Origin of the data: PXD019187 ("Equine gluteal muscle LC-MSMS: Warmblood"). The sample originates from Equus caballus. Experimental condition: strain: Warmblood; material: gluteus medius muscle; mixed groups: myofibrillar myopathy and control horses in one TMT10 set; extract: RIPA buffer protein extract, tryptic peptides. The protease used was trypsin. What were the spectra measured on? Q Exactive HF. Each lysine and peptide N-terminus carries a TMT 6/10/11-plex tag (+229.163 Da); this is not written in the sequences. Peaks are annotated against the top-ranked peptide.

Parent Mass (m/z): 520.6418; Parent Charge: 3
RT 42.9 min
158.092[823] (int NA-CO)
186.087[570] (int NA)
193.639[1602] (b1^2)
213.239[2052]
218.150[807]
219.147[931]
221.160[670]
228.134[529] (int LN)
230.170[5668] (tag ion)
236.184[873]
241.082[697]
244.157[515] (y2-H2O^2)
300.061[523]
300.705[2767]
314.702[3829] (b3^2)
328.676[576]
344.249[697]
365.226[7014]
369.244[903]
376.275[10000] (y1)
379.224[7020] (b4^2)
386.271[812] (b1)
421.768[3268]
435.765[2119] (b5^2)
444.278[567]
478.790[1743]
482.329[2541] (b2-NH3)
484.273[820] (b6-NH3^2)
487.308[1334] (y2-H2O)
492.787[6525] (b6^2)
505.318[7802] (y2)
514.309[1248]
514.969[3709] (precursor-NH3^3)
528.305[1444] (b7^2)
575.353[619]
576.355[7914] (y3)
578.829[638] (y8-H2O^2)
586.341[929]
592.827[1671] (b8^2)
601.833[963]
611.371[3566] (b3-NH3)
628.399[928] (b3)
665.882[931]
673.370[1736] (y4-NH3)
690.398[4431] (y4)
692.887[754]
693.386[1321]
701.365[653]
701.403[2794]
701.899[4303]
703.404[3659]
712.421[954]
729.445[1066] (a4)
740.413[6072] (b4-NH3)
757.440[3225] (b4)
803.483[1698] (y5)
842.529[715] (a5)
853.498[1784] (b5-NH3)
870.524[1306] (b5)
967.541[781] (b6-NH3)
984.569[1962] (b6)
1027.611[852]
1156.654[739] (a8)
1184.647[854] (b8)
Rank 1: RIEELNAEK
Assignment confidence: almost certain
Share of listed intensity explained: 69%
Bond coverage: 7 of 8
Taxon: Equus caballus
Stretches of unproven order: I2-E3